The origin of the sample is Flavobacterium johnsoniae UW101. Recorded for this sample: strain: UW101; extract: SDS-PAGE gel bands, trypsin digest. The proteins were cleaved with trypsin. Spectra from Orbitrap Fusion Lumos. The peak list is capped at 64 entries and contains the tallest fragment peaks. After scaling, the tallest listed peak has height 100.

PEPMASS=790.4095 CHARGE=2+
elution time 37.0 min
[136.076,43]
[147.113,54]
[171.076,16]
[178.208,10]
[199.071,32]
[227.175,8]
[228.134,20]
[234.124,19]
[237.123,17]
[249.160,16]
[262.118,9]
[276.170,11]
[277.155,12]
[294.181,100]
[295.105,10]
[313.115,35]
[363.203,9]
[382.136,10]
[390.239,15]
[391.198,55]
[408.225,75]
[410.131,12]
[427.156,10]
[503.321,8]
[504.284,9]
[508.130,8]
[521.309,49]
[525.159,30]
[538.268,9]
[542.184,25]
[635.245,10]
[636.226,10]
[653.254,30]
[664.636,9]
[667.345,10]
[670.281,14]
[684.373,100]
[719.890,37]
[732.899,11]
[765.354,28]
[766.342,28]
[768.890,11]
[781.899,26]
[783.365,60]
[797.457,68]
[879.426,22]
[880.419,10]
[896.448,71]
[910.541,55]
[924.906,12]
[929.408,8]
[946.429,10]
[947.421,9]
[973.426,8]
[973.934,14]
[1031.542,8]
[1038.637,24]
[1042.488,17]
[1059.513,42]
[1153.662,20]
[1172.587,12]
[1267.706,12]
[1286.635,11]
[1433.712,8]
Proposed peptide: none found